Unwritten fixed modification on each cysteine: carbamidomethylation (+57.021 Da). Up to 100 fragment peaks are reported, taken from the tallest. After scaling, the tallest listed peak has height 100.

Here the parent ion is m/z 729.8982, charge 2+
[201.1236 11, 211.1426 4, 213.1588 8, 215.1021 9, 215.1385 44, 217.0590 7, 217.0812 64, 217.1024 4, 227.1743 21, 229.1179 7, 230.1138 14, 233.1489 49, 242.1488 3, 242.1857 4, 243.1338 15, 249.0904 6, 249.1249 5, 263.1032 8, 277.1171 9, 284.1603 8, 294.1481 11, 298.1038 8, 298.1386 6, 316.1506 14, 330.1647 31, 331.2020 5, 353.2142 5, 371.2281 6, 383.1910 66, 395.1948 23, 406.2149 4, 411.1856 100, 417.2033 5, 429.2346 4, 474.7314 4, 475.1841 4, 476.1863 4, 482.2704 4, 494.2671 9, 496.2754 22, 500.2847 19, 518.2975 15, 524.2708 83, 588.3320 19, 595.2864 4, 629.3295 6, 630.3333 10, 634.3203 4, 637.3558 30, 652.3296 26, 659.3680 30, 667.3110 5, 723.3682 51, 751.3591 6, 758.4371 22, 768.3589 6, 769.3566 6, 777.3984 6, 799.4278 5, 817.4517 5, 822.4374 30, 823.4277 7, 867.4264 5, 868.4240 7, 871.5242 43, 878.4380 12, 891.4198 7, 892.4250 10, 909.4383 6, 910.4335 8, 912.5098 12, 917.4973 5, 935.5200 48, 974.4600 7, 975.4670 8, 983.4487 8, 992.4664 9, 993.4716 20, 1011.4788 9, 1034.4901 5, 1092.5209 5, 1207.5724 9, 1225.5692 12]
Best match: (pyro)-QADLILVAGTVTM(ox)K
Probability correct: 0.95
Modifications: cyclisation to pyroglutamate on the N-terminus and oxidation on M13
Molecular formula: C64H111N15O21S
Calculated mass: 1457.7800 Da
Mass error: +1.3 ppm
Bonds covered: 9 of 13
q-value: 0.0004
Annotated peaks: 230.11 AGT internal | 277.12 y2-NH3 | 294.15 y2 | 298.10 b3 | 383.19 a4 | 395.19 y3 | 411.19 b4 | 494.27 y4 | 496.28 a5 | 524.27 b5 | 588.33 y6-CH4SO | 634.32 y6-H2O | 637.36 b6 | 652.33 y6 | 659.37 y7-CH4SO | 723.37 y7 | 758.44 y8-CH4SO | 822.44 y8 | 871.52 y9-CH4SO | 935.52 y9

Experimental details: Species listed for the study: Synechococcus sp. and Picosynechococcus sp. PCC 7002. Experimental condition: strain: PCC 7002; material: cells; medium: A+ medium, 37 °C, continuous light; treatment: biotin-phenol 2.5 mM 30 min then H2O2 10 mM 1 min (APEX2 labelling); extract: streptavidin enrichment of biotinylated proteins, on-bead trypsin digest. Protease: trypsin. Run on Q Exactive HF-X. Charge deconvolution was applied to those fragments whose charge was readable.